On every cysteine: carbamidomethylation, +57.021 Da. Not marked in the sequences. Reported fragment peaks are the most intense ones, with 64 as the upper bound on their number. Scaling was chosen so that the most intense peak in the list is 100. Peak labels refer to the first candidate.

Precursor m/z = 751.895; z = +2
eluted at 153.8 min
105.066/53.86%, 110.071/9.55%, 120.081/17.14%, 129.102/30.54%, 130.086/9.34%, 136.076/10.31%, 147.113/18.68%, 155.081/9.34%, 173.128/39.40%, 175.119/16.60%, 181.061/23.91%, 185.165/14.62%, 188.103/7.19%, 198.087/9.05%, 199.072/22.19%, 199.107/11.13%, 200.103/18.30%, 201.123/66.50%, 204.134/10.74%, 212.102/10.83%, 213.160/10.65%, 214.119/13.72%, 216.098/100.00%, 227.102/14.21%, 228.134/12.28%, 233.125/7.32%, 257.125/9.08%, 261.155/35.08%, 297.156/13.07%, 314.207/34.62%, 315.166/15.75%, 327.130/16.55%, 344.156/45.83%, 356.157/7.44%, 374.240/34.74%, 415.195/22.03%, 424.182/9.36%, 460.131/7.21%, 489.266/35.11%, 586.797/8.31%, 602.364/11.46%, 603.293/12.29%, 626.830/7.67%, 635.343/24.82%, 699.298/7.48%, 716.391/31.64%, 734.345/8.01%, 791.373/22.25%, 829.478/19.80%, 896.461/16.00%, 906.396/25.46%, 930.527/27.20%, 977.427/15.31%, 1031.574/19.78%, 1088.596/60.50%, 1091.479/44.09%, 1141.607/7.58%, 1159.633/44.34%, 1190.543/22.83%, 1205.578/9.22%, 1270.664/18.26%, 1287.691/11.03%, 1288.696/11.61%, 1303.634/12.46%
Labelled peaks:
147.11 → y1
204.13 → y2
261.16 → y3
374.24 → y4
489.27 → y5
716.39 → y7
829.48 → y8
930.53 → y9
1031.57 → y10
1088.60 → y11
1159.63 → y12
1287.69 → y13
216.10 → b2
344.16 → b3
415.20 → b4
129.10 → y1-H2O
130.09 → y1-NH3
1270.66 → y13-NH3
635.34 → y13-H2O^2+
198.09 → b2-H2O
199.07 → b2-NH3
327.13 → b3-NH3
188.10 → a2
200.10 → int. QA
228.13 → int. LN
257.13 → int. QQ
1288.70 → y13 isotope
Call: SQQAGTTLNLDLGGK
Conf.: 0.99
PTMs: none; Elemental formula: C62H107N19O24; Intensity explained: 52%; Cleavages seen: 12 of 14; Protein: Integrin alpha-IIb (ITGA2B, P08514); Position in protein: 557-571; Measured neutral mass: 1501.775 Da; Residues whose order the peaks leave open: S1-Q2, N9-L10

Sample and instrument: The biological material was derived from Homo sapiens. Method development for a DNA pull-down combined with on-bead digestion and dimethyl labeling or label-free LC-MS/MS quantification to identify transcription factors binding specific DNA motifs. Pull-down conditions (digestion, detergent, extract and DNA amounts) are optimised with an SP1 motif, then applied to GATA1, RUNX1 and SP1 motifs in K562 cells, primary foreskin fibroblasts and PBMCs, alongside deep nuclear proteomes of K562 and PBMCs. Experimental condition: material: peripheral blood mononuclear cell nuclear extract; treatment: none (nuclear proteome); extract: nuclear extract, FASP digest; method: label-free, SAX fractionation; fraction: SAX pH 11. Acquired with HCD fragmentation.